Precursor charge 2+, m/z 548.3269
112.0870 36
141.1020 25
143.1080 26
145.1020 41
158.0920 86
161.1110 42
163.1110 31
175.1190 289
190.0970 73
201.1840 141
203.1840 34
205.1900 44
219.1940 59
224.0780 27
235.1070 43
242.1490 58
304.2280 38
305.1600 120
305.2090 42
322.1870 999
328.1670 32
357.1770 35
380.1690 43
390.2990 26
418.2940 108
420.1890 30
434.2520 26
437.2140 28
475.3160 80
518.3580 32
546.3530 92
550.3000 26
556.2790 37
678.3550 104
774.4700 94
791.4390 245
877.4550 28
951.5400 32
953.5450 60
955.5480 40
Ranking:
1) [iTRAQ8plex]-LGALDFR: very strong, 99%
Modifications: an iTRAQ 8-plex tag on the N-terminus
Precursor error: +0.1 ppm
Intensity explained: 65%
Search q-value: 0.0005
Protein match: Zeta-carotene desaturase, chloroplastic/chromoplastic (ZDS, B7FPC4)
Position in protein: 175-181
Observed mass: 1094.639 Da
Peak annotations: 112.09: imm. R-NH3; 158.09: y1-NH3; 175.12: y1; 242.15: internal-GAL; 305.16: y2-NH3; 322.19: y2; 357.18: internal-GALD; 390.30: a1; 418.29: b1; 420.19: y3-NH3; 437.21: y3; 475.32: b2; 518.36: a3; 546.35: b3; 550.30: y4; 678.36: y6; 774.47: b5

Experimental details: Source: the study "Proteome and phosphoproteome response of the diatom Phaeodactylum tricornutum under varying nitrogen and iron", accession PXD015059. The sample analysed here came from Phaeodactylum tricornutum. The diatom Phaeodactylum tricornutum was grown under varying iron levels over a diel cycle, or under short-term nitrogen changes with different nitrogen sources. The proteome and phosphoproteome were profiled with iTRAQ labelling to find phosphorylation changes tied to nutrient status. Sample details: material: cells. The digest was prepared with trypsin. Spectra from LTQ Orbitrap Velos.